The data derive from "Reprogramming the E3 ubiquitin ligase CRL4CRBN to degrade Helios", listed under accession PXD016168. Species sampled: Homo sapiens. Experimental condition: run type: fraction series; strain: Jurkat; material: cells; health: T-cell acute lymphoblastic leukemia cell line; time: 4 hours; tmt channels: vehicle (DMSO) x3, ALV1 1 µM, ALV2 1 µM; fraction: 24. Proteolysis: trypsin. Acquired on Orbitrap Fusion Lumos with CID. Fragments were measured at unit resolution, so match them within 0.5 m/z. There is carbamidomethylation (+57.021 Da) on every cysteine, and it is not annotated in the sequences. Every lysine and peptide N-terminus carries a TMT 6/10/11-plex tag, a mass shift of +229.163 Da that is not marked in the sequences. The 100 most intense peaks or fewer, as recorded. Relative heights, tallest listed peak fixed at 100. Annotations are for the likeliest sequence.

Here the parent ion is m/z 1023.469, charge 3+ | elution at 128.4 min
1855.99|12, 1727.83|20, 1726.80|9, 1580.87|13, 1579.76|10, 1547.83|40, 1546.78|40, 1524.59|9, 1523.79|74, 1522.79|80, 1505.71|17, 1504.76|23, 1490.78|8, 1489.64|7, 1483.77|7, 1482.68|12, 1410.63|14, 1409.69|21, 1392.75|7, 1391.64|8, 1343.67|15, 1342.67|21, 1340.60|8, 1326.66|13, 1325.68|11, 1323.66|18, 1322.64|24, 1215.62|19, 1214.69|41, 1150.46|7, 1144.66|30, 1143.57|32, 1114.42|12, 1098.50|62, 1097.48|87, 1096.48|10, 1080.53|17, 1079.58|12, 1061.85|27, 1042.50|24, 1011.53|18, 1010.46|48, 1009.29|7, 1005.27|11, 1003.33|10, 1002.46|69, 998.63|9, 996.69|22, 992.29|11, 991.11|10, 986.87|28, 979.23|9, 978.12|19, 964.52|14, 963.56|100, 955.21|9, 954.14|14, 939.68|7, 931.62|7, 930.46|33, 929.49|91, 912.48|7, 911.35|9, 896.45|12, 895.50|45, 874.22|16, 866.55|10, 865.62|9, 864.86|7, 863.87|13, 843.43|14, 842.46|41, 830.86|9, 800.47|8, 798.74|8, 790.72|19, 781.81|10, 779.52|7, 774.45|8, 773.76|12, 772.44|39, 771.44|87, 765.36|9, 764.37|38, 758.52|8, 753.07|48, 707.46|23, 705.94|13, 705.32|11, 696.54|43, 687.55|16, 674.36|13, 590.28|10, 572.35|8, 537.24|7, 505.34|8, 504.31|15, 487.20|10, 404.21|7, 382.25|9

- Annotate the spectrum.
  537.24 [y(4)+], 674.36 [y(5)+], 771.44 [y(6)+], 842.46 [y(7)+], 929.49 [y(8)+], 1042.50 [y(9)+], 1143.57 [y(10)+], 572.35 [y(10)++], 1214.69 [y(11)+], 1342.67 [y(12)+], 1489.64 [y(13)+], 1546.78 [y(14)+], 830.86 [y(15)++], 874.22 [y(16)++], 986.87 [y(18)++], 504.31 [b(2)+], 764.37 [b(4)+], 895.50 [b(5)+], 1010.46 [b(6)+], 1097.48 [b(7)+], 1322.64 [b(9)+], 1409.69 [b(10)+], 1522.79 [b(11)+], 1579.76 [b(12)+], 790.72 [b(12)++], 1726.80 [b(13)+], 863.87 [b(13)++], 963.56 [b(15)++], 1114.42 [b(18)++], 939.68 [b(23)+++], 1325.68 [y(12)-NH3+], 1080.53 [b(7)-NH3+], 1391.64 [b(10)-H2O+], 1504.76 [b(11)-H2O+], 1005.27 [b(16)-H2O++], 765.36 [b(4)+ 13C], 772.44 [y(6)+ 13C], 843.43 [y(7)+ 13C], 896.45 [b(5)+ 13C], 930.46 [y(8)+ 13C], 1011.53 [b(6)+ 13C], 1098.50 [b(7)+ 13C], 1144.66 [y(10)+ 13C], 1215.62 [y(11)+ 13C], 1323.66 [b(9)+ 13C], 1343.67 [y(12)+ 13C], 1392.75 [b(10)-H2O+ 13C], 1410.63 [b(10)+ 13C], 1490.78 [y(13)+ 13C], 1523.79 [b(11)+ 13C], 1547.83 [y(14)+ 13C]

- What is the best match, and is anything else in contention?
  1. CNPYMDSPQSIGFQATISAPHM[+15.9949]HAY, firm

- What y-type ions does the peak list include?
  y4, y5, y6, y7, y8, y9, y10, y11, y12, y13, y14, y15, y16 and y18.

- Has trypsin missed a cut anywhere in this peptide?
  It has none.

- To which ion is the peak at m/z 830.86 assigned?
  It is y(15)++ at m/z 830.86: the last 15 residues (IGFQATISAPHMHAY), charge 2+.

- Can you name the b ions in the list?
  b2, b4, b5, b6, b7, b9, b10, b11, b12, b13, b15, b18 and b23.